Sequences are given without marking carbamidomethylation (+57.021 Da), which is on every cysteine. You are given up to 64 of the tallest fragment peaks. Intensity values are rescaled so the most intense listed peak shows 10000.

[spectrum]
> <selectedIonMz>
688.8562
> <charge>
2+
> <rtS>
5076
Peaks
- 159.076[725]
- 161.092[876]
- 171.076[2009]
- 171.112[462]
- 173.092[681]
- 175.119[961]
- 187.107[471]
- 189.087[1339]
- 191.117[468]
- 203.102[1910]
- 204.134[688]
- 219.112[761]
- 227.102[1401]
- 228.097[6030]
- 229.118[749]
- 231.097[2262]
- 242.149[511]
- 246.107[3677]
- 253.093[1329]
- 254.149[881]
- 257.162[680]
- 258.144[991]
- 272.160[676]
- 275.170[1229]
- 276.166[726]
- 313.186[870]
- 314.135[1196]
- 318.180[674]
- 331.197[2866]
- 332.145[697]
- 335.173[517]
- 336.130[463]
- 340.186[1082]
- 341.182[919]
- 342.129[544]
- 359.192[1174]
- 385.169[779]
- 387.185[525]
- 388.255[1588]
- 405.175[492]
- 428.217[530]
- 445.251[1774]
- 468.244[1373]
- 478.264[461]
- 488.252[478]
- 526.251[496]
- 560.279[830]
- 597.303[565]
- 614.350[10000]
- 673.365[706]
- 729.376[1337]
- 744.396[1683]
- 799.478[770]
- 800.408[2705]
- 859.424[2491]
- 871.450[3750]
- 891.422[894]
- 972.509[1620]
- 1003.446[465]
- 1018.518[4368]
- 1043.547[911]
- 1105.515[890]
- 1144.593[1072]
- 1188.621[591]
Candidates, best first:
  STGLFAADPELQK	0.99
Modified residues: none; Explained intensity: 65%; Bond coverage: 9 of 12; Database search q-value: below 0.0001; Order not fixed by the main ion series: S1-T2, P9-E10, Q12-K13
Ion assignments:
y(2): 275.170
y(3): 388.255
y(5): 614.350
y(6): 729.376
y(7): 800.408
y(8): 871.450
y(9): 1018.518
y(11): 1188.621
b(2): 189.087
b(3): 246.107
b(4): 359.192
y(2)-18: 257.162
y(2)-17: 258.144
b(2)-18: 171.076
b(3)-18: 228.097
b(4)-18: 341.182
b(5)-18: 488.252
a(2): 161.092
a(4): 331.197
TG internal: 159.076
GL internal: 171.112
FA-28 internal: 191.117
FA internal: 219.112
PE internal: 227.102
LQ internal: 242.149
TGL-18 internal: 254.149
TGL internal: 272.160
GLF internal: 318.180
PEL internal: 340.186
DPE internal: 342.129
FAAD internal: 405.175
PELQ internal: 468.244
Likely interfering peptide: TETALDALDNGVR (2+), giving y(1) 175.119, b(2) 231.097, b(3) 332.145, y(4) 445.251, y(5) 560.279, y(6) 673.365, y(7) 744.396, y(8) 859.424, y(9) 972.509, y(10) 1043.547, y(11) 1144.593

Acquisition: Organisms in this study: Alteromonas macleodii and Ruegeria pomeroyi DSS-3. Conditions of this sample: strain: DSS-3; material: cells; medium: acetate. Protease used: trypsin. Acquisition instrument: Orbitrap Fusion.